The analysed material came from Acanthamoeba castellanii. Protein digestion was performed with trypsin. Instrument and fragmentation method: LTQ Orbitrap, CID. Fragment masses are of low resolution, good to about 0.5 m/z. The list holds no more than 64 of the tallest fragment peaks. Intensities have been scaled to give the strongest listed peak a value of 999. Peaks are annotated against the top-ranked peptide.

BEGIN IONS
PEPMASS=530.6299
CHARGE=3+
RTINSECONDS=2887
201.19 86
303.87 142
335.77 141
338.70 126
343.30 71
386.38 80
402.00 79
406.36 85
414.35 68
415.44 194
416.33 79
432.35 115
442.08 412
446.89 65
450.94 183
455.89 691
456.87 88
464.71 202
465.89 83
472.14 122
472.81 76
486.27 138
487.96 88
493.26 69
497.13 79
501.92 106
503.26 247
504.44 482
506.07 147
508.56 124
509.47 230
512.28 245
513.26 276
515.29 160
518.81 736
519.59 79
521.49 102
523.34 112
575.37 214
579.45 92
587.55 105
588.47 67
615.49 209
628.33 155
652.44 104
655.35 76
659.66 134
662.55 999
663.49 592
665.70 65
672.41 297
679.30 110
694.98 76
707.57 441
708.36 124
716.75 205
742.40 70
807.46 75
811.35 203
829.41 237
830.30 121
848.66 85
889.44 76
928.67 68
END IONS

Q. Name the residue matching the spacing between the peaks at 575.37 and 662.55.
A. Delta = 87.18; match: serine (S) (residue mass 87.03).

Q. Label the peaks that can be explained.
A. y5 575.37, y6 +S 662.55, y8 +SV 848.66, y12^2 652.44, y14^2 +GA 716.75, b6 515.29, b7 +I 628.33, b8 +N 742.40, b9 +S 829.41, b9^2 415.44, b10^2 +V 464.71, b11^2 +S 508.56, b13^2 +LT 615.49, y3-H2O 343.30, y9-H2O^2 472.81, y14-H2O^2 707.57, b9-H2O 811.35, b9-H2O^2 406.36, b10-H2O^2 455.89, b9 isotope 830.30

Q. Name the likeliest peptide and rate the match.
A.
1. ASGAEVINSVSLTLTK | 99%

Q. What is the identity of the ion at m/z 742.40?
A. The identity of the m/z 742.40 peak is b8: the first 8 residues (ASGAEVIN), charge 1+.

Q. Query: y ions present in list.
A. y5, y6, y8, y12 and y14.

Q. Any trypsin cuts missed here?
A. There are none.

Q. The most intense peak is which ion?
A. The peak at m/z 662.55 is y6: the last 6 residues (SLTLTK), charge 1+.